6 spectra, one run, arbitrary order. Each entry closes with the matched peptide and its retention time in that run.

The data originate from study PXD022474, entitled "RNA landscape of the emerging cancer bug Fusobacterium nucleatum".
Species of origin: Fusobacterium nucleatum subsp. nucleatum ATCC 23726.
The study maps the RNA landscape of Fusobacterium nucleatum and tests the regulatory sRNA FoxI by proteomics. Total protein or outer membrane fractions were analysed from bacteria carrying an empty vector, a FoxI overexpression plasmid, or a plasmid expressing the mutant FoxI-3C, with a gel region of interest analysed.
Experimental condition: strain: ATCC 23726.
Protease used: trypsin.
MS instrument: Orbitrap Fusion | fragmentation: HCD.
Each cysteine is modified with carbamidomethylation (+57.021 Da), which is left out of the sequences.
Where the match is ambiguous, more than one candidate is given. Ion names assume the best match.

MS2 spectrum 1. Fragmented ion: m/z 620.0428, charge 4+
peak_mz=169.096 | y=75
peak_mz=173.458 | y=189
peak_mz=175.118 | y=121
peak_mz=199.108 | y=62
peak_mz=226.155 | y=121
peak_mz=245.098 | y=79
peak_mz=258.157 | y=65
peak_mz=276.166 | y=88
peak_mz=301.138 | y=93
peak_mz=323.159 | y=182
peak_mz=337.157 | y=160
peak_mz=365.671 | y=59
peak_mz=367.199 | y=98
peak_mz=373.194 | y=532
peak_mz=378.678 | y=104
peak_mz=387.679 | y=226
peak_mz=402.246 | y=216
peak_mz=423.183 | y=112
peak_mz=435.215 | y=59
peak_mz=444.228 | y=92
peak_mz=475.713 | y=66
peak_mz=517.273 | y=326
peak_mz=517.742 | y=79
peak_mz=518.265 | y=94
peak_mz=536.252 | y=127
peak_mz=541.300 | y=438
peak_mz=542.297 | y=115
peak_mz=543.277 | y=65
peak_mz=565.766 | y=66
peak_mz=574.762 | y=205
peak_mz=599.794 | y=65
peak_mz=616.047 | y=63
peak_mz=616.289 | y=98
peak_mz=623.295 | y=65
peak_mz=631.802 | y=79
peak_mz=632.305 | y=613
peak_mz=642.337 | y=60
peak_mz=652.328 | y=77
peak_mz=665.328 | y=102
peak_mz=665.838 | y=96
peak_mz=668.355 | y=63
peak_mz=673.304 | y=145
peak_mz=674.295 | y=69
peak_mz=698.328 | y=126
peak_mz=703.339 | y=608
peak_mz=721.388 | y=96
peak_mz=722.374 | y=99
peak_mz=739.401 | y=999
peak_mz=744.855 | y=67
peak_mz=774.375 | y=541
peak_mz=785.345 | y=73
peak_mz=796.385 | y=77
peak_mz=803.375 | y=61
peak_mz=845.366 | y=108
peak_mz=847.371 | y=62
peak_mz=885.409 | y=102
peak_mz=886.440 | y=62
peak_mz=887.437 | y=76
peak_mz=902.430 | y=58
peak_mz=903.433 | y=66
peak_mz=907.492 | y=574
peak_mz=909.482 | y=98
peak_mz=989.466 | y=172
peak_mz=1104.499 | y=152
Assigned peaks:
y1: 175.12
internal PK: 226.16
b2: 258.16
b5^2: 337.16
b6-H2O^2: 378.68
b6^2: 387.68
y3: 402.25
b7-H2O^2: 435.22
b7^2: 444.23
y4: 517.27
b8^2: 517.74
b4: 536.25
b9-H2O^2: 565.77
b9^2: 574.76
b10^2: 623.30
y5: 632.31
y12^2: 665.33
b5: 673.30
y6: 703.34
b12^2: 744.86
y7: 774.38
y8-NH3: 885.41
b7: 887.44
y8: 902.43
y8 13C: 903.43
y9: 989.47
y10: 1104.50
Putative IDs:
- TRN(deam)YHTLM(ox)NPKDSQAADDQVR	0.95
Retention time: 19.7 min

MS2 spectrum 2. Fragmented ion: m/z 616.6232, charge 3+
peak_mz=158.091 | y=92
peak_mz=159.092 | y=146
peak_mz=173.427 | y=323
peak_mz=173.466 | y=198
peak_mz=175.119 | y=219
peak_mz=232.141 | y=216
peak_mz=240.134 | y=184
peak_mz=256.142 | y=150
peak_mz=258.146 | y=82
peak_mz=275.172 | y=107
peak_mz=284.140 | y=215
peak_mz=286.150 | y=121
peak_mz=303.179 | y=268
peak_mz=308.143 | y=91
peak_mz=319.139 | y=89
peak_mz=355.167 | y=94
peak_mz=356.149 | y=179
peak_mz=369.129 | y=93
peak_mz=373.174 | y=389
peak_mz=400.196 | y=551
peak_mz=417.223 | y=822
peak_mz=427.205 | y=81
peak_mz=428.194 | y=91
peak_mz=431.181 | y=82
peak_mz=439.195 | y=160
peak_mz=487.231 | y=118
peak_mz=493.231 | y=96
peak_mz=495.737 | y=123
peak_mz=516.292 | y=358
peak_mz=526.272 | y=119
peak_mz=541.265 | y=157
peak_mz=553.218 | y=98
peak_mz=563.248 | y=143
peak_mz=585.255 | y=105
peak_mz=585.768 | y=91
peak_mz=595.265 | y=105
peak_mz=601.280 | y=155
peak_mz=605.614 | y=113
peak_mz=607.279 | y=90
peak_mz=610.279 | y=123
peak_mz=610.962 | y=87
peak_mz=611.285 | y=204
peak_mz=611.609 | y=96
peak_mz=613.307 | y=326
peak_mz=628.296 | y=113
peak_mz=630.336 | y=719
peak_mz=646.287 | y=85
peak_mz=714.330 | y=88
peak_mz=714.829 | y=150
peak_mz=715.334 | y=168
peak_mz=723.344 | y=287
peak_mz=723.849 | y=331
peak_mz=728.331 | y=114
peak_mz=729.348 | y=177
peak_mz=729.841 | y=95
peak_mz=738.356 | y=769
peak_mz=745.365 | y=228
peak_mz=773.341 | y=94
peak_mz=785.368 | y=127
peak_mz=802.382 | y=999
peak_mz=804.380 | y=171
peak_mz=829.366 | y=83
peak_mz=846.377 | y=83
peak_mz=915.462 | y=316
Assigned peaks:
y1-NH3: 158.09
imm W: 159.09
y1: 175.12
y2: 232.14
b2-H2O: 240.13
b2: 258.15
y3-NH3: 286.15
y3: 303.18
b3-H2O: 355.17
b3-NH3: 356.15
b3: 373.17
y4-NH3: 400.20
y4: 417.22
y5: 516.29
y11-NH3^2: 607.28
y6-NH3: 613.31
y6: 630.34
b7: 715.33
y7-NH3: 728.33
y14-H2O^2: 729.35
y14-NH3^2: 729.84
y14^2: 738.36
y7: 745.37
b14^2: 773.34
y8-NH3: 785.37
y8: 802.38
y9: 915.46
Putative IDs:
- KEDSASPW(diox)LGDNVNAGR	0.85
Retention time: 25.8 min

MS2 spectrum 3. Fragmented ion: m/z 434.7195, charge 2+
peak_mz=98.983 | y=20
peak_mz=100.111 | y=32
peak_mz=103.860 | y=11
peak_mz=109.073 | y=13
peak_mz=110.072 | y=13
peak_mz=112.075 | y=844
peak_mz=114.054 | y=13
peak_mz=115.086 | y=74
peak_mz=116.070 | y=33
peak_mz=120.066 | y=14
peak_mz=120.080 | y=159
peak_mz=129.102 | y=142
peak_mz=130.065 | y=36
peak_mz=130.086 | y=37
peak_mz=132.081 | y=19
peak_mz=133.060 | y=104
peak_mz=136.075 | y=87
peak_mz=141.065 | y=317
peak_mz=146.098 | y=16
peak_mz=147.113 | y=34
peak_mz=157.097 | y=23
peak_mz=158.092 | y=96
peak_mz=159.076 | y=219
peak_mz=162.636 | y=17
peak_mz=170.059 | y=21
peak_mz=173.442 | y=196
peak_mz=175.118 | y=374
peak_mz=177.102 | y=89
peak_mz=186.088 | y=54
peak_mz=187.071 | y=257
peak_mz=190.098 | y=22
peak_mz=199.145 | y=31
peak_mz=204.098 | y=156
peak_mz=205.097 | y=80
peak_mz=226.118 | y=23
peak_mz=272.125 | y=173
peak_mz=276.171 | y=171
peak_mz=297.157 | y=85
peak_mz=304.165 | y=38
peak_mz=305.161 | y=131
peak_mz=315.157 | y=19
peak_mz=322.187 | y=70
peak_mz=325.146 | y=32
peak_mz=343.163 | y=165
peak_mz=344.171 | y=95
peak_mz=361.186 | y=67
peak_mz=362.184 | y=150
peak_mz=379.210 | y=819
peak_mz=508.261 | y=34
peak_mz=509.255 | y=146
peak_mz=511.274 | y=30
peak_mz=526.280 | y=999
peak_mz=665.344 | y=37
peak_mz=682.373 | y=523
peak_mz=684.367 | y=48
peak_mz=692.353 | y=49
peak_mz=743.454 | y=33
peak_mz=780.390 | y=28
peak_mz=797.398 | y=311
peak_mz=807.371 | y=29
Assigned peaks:
imm F: 120.08
y1-NH3: 158.09
a2: 159.08
y1: 175.12
internal FG-CO: 177.10
b2: 187.07
internal FG: 205.10
internal DK(fo): 272.13
internal K(fo)F-CO: 276.17
internal K(fo)F: 304.17
y2-NH3: 305.16
y2: 322.19
b3-H2O: 325.15
b3: 343.16
internal K(fo)FG: 361.19
y3-NH3: 362.18
y3: 379.21
internal K(fo)FGF: 508.26
y4-NH3: 509.26
y4: 526.28
y5-NH3: 665.34
y5: 682.37
y6: 797.40
Putative IDs:
- ADK(fo)FGFR	0.90
Retention time: 27.1 min

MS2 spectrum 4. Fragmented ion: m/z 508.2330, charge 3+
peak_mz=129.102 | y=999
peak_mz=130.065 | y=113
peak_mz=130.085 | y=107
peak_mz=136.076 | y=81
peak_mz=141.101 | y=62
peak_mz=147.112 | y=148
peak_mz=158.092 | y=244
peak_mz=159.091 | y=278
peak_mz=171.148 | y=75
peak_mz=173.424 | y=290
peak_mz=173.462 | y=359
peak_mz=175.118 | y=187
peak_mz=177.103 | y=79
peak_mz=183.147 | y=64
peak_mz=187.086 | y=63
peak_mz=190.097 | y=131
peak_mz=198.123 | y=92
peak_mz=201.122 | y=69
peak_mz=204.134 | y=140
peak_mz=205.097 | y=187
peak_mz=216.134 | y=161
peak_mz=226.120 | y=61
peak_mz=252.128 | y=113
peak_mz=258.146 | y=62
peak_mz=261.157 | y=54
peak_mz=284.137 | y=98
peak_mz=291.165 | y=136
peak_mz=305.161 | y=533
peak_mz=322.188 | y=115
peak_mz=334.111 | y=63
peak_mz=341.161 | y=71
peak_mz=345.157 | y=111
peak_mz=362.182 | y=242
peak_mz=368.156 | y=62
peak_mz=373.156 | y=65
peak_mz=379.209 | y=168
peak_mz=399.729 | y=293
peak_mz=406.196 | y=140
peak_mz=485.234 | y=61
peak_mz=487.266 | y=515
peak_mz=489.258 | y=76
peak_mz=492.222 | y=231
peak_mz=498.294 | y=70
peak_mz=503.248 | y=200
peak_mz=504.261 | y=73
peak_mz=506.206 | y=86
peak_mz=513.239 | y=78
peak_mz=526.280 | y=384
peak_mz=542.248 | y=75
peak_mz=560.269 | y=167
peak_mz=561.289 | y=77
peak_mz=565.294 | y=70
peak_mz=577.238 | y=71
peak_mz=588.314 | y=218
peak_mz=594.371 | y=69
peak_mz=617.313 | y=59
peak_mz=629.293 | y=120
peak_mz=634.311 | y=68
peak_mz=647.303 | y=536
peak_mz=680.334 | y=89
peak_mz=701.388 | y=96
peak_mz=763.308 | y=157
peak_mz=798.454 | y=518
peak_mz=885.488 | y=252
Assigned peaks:
y1-H2O: 129.10
y1-NH3: 130.09
y1: 147.11
imm W: 159.09
a2: 216.13
b2-H2O: 226.12
y5^2: 252.13
internal LSG: 258.15
y3: 291.17
internal M(ox)DA: 334.11
b3-H2O: 373.16
y4: 406.20
y5-H2O: 485.23
y5: 503.25
y6: 560.27
b5: 577.24
y7-H2O: 629.29
y7: 647.30
b6: 763.31
Putative IDs:
- DKM(ox)DAWLSGPN(deam)GSK	0.98
Retention time: 24.5 min

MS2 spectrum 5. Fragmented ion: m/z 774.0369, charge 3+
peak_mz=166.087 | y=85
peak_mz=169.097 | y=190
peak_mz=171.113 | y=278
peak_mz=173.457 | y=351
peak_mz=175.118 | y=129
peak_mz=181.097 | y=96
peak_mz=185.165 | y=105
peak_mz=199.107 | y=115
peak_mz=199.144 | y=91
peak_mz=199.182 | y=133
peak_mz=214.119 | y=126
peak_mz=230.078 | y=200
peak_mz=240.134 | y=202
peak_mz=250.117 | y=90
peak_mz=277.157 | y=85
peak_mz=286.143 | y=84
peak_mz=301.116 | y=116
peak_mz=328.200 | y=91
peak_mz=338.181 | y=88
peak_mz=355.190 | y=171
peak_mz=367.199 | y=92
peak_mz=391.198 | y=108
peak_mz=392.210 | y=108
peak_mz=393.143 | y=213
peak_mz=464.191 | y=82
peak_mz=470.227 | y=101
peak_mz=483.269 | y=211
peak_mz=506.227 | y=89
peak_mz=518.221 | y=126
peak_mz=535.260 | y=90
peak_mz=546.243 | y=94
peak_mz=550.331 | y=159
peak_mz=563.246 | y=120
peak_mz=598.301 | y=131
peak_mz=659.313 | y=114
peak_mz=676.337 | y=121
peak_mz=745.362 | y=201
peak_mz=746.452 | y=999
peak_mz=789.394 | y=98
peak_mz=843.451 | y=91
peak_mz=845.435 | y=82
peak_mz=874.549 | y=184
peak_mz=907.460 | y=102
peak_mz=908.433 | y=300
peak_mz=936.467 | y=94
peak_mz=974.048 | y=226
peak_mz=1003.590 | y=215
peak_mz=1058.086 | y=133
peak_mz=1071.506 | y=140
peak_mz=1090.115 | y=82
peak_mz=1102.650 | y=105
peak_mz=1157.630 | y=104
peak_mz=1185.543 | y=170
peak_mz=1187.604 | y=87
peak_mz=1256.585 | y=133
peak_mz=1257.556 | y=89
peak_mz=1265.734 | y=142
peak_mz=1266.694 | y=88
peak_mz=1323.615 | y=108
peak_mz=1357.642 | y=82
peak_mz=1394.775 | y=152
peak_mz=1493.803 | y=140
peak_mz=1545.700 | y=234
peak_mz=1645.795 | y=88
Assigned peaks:
b2: 171.11
b3: 286.14
internal ADN: 301.12
y3-H2O: 328.20
internal NYL: 391.20
internal DNY: 393.14
y4: 483.27
internal DNYL: 506.23
a5: 535.26
b5: 563.25
y5: 598.30
b6-NH3: 659.31
b6: 676.34
y6: 745.36
y7: 908.43
y8: 1071.51
y9: 1185.54
y10: 1256.59
y11: 1357.64
y13: 1545.70
Putative IDs:
- VADNYLVSTTANYYFN(deam)HQAK	0.98
Retention time: 30.3 min

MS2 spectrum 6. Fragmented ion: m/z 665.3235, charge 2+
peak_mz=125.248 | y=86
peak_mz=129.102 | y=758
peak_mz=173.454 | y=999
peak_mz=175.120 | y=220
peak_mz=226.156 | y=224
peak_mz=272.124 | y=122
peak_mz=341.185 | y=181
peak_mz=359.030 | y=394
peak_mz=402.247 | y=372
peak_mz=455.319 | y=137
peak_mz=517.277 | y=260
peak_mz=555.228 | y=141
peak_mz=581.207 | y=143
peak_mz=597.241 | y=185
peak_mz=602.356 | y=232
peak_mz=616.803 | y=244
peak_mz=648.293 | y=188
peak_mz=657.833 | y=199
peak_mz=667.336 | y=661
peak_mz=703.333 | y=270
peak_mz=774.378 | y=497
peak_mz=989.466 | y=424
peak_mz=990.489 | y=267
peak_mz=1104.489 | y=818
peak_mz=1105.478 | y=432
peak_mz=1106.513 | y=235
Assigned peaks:
y1: 175.12
b2: 226.16
b3: 341.19
y3: 402.25
y4: 517.28
y11^2: 616.80
y6: 703.33
y7: 774.38
y9: 989.47
y10: 1104.49
Putative IDs:
- PKDSQAADDQVR	0.99
Retention time: 14.7 min